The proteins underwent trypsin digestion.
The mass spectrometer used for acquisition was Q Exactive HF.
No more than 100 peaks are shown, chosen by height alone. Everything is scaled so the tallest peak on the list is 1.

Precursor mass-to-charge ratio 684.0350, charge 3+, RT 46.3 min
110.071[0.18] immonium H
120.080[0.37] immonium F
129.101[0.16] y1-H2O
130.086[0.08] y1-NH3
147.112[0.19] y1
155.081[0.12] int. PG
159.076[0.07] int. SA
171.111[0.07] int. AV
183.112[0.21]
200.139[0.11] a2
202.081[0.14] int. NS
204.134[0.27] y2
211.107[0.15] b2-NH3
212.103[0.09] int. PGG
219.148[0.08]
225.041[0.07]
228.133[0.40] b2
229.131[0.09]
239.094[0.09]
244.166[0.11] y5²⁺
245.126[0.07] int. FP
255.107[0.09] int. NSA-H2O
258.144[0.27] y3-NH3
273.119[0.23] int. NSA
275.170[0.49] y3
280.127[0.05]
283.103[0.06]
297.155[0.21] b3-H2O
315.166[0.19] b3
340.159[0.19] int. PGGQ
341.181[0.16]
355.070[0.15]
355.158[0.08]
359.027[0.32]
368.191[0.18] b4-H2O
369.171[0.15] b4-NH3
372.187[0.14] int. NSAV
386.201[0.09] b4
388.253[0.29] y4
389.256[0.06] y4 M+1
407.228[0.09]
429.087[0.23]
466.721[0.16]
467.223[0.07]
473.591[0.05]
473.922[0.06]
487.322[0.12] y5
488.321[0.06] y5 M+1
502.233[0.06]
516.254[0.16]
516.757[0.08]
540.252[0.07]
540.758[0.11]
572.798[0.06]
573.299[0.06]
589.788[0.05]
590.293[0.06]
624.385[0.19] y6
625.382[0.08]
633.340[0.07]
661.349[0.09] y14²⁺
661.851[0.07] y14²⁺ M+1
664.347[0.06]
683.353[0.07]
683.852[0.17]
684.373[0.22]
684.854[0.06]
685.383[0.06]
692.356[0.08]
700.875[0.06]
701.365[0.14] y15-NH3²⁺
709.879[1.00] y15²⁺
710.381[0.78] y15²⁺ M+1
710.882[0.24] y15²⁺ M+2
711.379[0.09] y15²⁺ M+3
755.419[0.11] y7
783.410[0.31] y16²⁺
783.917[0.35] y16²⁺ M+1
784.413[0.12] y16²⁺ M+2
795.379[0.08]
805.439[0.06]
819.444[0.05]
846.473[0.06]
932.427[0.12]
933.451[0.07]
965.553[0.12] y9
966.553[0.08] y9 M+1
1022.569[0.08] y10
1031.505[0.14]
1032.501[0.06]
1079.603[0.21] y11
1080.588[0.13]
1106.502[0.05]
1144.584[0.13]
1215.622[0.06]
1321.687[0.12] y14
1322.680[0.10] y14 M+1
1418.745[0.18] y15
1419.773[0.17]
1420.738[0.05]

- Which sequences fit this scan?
  1) LNSAVFPGGQGGPLMHVIAGK | very strong

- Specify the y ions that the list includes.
  y1, y2, y3, y4, y5, y6, y7, y9, y10, y11, y14, y15 and y16.

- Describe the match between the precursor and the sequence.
  Expected m/z 684.0349; deviation +0.1 ppm.

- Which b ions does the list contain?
  b2, b3 and b4.